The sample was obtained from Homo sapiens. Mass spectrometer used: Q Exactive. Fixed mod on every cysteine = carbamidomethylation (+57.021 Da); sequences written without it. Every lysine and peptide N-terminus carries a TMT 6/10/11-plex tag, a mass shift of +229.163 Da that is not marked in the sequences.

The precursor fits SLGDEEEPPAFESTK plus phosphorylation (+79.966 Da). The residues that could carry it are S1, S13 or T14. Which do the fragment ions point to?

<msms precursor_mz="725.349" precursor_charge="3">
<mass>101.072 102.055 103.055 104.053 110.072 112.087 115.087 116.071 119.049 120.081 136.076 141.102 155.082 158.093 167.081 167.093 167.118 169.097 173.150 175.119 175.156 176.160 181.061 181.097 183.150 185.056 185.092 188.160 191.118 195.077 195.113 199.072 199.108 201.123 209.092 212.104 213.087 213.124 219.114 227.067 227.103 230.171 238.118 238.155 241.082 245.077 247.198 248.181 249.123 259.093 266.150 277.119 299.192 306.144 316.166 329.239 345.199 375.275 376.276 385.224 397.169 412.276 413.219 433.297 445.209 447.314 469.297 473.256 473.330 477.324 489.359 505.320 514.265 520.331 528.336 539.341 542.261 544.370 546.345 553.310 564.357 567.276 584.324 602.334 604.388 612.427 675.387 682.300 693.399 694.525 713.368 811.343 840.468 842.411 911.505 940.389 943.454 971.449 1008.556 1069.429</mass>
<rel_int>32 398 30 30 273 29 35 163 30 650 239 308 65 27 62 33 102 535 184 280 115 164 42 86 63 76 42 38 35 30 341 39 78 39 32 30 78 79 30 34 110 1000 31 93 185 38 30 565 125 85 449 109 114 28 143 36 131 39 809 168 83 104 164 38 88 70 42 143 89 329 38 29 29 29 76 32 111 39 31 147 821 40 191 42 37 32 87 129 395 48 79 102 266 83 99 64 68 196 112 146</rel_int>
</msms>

Modified at S1: S[Phospho]LGDEEEPPAFESTK. S1, not S13, is consistent with y3 at 564.357, y4 at 693.399 and y5 at 840.468. Looking at y2 at 477.324, y3 at 564.357 and y4 at 693.399, the match is with S1, not with T14.

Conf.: 0.99
Fragment matches:
230.171	tag ion
564.357	y3
376.276	y1
120.081	imm. F
266.150	int PPA
102.055	imm. E
693.399	y4
477.324	y2
840.468	y5
971.449	b7-H3PO4
584.324	b4-H3PO4
413.219	int PPAF
553.310	y8++
1069.429	b7
316.166	int PAF
682.300	b4
1008.556	y7
542.261	int PPAFE
412.276	b2-H3PO4
811.343	b5
911.505	y6
445.209	int PAFE
675.387	y4-H2O
397.169	b1
842.411	b6-H3PO4
713.368	b5-H3PO4
940.389	b6
469.297	b3-H3PO4
567.276	b3
546.345	y3-H2O